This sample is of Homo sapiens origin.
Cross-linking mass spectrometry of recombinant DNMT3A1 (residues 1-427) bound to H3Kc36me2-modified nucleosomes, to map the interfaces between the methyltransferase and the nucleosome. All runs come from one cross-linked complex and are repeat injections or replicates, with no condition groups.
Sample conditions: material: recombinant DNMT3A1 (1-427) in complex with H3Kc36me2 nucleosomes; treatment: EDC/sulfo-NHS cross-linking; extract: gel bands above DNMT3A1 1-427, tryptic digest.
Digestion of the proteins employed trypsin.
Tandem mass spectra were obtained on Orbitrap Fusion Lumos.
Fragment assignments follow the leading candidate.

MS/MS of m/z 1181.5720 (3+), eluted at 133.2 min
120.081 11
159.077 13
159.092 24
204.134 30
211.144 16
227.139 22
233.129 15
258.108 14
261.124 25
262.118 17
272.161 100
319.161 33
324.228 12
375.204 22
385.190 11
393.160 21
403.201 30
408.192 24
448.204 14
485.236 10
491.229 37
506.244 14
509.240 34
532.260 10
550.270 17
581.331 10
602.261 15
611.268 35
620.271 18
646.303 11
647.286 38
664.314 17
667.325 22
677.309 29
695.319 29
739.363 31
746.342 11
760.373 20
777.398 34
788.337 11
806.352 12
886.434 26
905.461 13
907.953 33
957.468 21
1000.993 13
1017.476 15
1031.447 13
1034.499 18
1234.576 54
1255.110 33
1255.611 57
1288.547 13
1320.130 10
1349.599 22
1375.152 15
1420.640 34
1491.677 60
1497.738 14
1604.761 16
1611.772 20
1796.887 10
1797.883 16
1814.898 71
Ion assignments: 120.081 is immonium F, 159.077 is b_2, 159.092 is immonium W, 204.134 is y_2, 211.144 is internal PL, 233.129 is internal PY-CO, 258.108 is internal QE, 261.124 is internal PY, 262.118 is internal FN, 272.161 is b_3, 319.161 is y_3, 324.228 is internal PLI, 375.204 is a_4, 385.190 is b_4-H2O, 393.160 is internal MFN, 403.201 is b_4, 408.192 is internal PYF, 448.204 is y_4, 485.236 is internal NLQE, 506.244 is internal LMFN, 509.240 is internal PYFT, 532.260 is b_5-H2O, 550.270 is b_5, 581.331 is internal PLIAAD, 611.268 is y_5, 646.303 is b_6-H2O, 647.286 is b_6-NH3, 664.314 is b_6, 695.319 is internal PYFTW, 739.363 is y_6, 746.342 is y_14(2+), 760.373 is b_7-NH3, 777.398 is b_7, 886.434 is y_7, 905.461 is b_8, 907.953 is y_17(2+), 957.468 is y_8, 1000.993 is y_18(2+), 1017.476 is b_9-NH3, 1034.499 is b_9, 1234.576 is y_11, 1255.110 is y_22(2+), 1255.611 is y_22(2+)+i, 1349.599 is y_12, 1375.152 is y_24-NH3(2+), 1420.640 is y_13, 1491.677 is y_14, 1604.761 is y_15, 1796.887 is y_17-H2O, 1797.883 is y_17-NH3, 1814.898 is y_17
Candidate: SALMFNLQEPYFTWPLIAADGGYAFKYEN(deam)GK
Chance of being right: 0.99
Other contenders: none in contention
PTMs: deamidation on N29
Chemical formula: C168H236N36O47S
Calculated mass: 3541.6904 Da
Precursor mass error: +1.1 ppm
Intensity explained: 85%
Cleavages seen: 22 of 30
Protein match: Maltose/maltodextrin-binding periplasmic protein (malE, P0AEX9)
Position in protein: 171-201
Organism: Escherichia coli
Order not fixed by the main ion series: S1-A2, P10-T13, P15-L16, G21-Y23, G30-K31